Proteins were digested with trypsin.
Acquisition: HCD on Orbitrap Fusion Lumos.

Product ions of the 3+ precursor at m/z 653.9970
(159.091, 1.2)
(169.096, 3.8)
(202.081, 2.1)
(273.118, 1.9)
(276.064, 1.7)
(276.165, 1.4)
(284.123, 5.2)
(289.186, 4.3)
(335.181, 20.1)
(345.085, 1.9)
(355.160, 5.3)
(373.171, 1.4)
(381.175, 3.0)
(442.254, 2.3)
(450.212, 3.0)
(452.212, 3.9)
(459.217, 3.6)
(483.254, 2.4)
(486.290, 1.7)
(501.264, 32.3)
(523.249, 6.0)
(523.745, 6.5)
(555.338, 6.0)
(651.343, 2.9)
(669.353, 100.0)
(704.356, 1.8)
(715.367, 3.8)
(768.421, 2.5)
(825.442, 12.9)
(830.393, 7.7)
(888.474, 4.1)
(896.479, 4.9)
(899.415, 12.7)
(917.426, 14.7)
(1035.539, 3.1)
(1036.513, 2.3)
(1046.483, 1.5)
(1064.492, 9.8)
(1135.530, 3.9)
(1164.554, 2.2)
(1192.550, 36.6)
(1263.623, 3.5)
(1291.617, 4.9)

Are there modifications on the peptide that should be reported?
Yes. Modification entry: carbamidomethylation on C5.

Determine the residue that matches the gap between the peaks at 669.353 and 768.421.
Delta = 99.068; match: valine (V) (residue mass 99.068).

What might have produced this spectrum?
  RVWLC[Carbamidomethyl]DSFAGVPAPDAAK [near certain]

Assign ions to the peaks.
159.091 imm W; 169.096 internal PA; 276.064 internal C[Carbamidomethyl]D; 284.123 internal APD; 289.186 y3; 335.181 y7²⁺; 355.160 internal APDA; 381.175 internal PAPD; 442.254 b3; 450.212 b7-H2O²⁺; 452.212 internal PAPDA; 459.217 b7²⁺; 483.254 y5-H2O; 501.264 y5; 523.249 internal PAPDAA; 523.745 b8-H2O²⁺; 555.338 b4; 651.343 y7-H2O; 669.353 y7; 715.367 b5; 768.421 y8; 825.442 y9; 830.393 b6; 896.479 y10; 899.415 b7-H2O; 917.426 b7; 1046.483 b8-H2O; 1064.492 b8; 1135.530 b9; 1164.554 a10; 1192.550 b10; 1263.623 a11; 1291.617 b11

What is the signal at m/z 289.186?
The peak at m/z 289.186 is assigned to y3, which represents the last 3 residues (AAK), charge 1+.

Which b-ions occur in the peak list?
b3, b4, b5, b6, b7, b8, b9, b10 and b11.

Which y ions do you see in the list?
y3, y5, y7, y8, y9 and y10.